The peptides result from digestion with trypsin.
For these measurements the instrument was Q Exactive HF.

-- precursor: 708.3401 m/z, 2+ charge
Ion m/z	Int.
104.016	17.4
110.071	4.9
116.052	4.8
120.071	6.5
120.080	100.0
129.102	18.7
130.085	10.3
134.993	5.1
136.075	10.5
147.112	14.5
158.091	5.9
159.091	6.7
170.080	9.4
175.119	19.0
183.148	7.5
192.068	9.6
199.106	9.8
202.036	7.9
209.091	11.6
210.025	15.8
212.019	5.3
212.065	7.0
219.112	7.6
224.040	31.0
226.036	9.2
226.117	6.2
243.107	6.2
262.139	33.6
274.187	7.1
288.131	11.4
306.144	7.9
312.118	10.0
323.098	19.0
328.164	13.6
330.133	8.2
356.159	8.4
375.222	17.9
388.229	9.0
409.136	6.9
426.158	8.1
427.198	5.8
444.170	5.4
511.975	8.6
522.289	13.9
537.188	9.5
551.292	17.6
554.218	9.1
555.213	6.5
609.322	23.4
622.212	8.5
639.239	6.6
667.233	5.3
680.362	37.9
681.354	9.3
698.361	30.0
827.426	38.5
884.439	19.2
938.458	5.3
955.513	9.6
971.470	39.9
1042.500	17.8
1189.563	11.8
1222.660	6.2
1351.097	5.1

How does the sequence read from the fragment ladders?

The precursor has m/z 708.3401 and charge 2+, which gives a neutral mass of 1414.666 Da.

y ladder, starting at 19.018 for water plus a proton, read from the C-terminus:
y1 175.119: +156.101 = R
y2 274.187: +99.068 = V
y3 388.229: +114.042 = N
y4 551.292: +163.063 = Y
y5 698.361: +147.069 = F
y6 884.439: +186.078 = W
y7 971.470: +87.031 = S
y8 1042.500: +71.030 = A
MH+ exceeds the last y ion by 373.17, corresponding to an unassigned stretch

What the steps support is (373.17 Da)ASWFYNVR; they leave the rest open.

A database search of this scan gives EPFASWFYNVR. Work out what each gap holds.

EPF accounts for the 373.17 gap (calc. 373.164).
Peptide mass: 1414.667 Da (calculated).

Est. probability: 0.99
Matched peaks:
120.08: immonium F
136.08: immonium Y
158.09: y1-17
159.09: immonium W
175.12: y1
199.11: a2
209.09: b2-18
274.19: y2
288.13: int. FAS-18
306.14: int. FAS
356.16: b3-18
388.23: y3
427.20: b4-18
551.29: y4
698.36: y5
884.44: y6
971.47: y7
1042.50: y8